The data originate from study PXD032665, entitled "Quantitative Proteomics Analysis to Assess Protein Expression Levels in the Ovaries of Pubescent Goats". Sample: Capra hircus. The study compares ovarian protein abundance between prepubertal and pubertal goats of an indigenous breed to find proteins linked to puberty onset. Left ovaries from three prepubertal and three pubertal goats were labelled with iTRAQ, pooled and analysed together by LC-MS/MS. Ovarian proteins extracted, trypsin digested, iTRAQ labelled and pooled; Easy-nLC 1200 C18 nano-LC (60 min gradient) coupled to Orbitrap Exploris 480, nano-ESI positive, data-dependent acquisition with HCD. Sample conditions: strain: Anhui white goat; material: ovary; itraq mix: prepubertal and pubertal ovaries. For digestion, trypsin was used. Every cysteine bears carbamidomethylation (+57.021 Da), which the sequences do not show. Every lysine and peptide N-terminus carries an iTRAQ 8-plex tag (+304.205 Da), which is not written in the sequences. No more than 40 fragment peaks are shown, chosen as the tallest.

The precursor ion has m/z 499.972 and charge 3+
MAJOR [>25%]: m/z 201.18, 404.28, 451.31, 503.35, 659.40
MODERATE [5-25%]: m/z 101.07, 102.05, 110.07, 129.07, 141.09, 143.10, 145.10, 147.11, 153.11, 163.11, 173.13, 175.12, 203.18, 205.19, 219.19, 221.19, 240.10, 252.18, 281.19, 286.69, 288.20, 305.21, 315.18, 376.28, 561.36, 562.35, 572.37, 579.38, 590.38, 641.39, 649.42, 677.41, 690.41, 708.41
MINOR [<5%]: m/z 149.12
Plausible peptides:
- VVSSIEQK (prob. 0.99)
Modifications: only the fixed ones
Formula: C52[13C]14H116N16[15N]2O20
Calculated mass: 1496.9024 Da
Share of listed intensity explained: 59%
Backbone bonds with an ion: 7 of 7
Peak labels:
y1	451.31
y2	579.38
y3	708.41
b1	404.28
b2	503.35
b3	590.38
b4	677.41
y2-18	561.36
y2-17	562.35
y3-18	690.41
b3-18	572.37
b4-18	659.40
a1	376.28
a4	649.42
Q immonium	101.07
E immonium	102.05
whole tag	305.21